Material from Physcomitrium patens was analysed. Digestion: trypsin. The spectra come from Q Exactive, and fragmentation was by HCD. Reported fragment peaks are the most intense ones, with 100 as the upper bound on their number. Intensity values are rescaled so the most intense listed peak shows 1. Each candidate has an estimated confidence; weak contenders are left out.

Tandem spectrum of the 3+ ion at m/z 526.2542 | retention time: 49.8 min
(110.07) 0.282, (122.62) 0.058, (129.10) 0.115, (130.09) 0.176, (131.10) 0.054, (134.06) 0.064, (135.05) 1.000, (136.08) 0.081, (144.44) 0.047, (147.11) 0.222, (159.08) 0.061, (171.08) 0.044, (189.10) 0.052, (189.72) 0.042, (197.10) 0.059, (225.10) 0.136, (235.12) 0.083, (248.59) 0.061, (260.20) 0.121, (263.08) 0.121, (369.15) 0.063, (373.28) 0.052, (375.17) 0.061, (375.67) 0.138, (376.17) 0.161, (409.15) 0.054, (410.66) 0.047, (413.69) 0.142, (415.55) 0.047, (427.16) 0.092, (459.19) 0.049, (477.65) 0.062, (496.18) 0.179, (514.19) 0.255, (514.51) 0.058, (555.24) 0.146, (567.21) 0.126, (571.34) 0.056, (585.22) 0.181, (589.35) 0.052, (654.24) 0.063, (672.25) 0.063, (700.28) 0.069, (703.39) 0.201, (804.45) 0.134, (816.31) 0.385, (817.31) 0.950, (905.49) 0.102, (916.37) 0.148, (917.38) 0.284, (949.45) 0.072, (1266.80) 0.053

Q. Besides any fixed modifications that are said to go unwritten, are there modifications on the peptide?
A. No, none to report.

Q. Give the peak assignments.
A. 147.11 = y1 +K | 260.20 = y2 +L | 373.28 = y3 +I | 589.35 = y5 +ES | 703.39 = y6 +N | 804.45 = y7 +T | 905.49 = y8 +T | 225.10 = b2 +HS | 427.16 = b4 +SD | 514.19 = b5 +S | 585.22 = b6 +A | 672.25 = b7 +S | 129.10 = y1-H2O | 130.09 = y1-NH3 | 571.34 = y5-H2O | 496.18 = b5-H2O | 248.59 = b5-H2O²⁺ | 567.21 = b6-H2O | 654.24 = b7-H2O | 197.10 = a2 | 110.07 = Imm-H

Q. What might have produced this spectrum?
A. HSSDSASTTNESILK
How sure: confident
Competing matches: none in contention

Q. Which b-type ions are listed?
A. b2, b4, b5, b6 and b7.

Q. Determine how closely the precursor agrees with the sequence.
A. Taking 526.2532 as the calculated m/z, the error equals +2.0 ppm.

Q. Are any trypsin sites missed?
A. No site was missed.

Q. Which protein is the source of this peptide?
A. Pyruvate kinase (LOC112275062, A9RJ92), residues 476 to 490 (shared; other genes: 2).